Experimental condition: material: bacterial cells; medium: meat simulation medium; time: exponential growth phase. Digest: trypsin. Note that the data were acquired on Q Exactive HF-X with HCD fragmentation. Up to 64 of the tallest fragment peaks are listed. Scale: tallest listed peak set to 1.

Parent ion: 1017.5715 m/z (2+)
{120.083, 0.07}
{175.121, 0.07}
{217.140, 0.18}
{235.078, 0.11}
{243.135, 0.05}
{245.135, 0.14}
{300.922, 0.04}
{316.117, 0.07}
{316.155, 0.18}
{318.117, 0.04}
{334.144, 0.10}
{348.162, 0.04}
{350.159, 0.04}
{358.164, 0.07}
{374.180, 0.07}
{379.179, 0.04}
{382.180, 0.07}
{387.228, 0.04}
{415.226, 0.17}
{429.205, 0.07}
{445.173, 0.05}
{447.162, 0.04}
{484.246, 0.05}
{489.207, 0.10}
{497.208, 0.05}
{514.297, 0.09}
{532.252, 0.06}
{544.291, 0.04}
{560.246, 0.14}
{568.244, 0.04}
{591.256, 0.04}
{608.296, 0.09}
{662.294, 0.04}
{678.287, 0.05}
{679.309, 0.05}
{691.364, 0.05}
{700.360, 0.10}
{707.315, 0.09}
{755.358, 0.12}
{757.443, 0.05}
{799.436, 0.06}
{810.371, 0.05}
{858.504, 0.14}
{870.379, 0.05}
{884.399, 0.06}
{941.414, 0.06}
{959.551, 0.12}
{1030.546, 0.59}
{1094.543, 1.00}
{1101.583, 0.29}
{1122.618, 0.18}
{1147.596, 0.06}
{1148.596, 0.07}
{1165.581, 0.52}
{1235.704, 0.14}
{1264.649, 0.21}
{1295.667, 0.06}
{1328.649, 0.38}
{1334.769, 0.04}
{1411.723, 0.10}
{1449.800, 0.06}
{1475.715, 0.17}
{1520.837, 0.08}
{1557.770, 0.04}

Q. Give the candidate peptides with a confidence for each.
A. SDLVVADVIYTPSETALLK [0.99]

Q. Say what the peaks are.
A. b3 (316.155); y10 (1122.618); b4 (415.226); y8 (858.504); y11 (1235.704); y9 (959.551); b7 (700.360); b5 (514.297); y14 (1520.837); y13 (1449.800); b8 (799.436); y12 (1334.769); a4 (387.228)
Further peaks fit a co-eluting peptide: MLEDAFYAPLEFGTAGM[Oxidation]R (2+), giving y1 (175.121); b2 (245.135); b3 (374.180); y3 (379.179); b4 (489.207); b5 (560.246); b6 (707.315); y7 (755.358); b7 (870.379); y8 (884.399); b8 (941.414); y10 (1094.543); y11 (1165.581); y12 (1328.649); y13 (1475.715)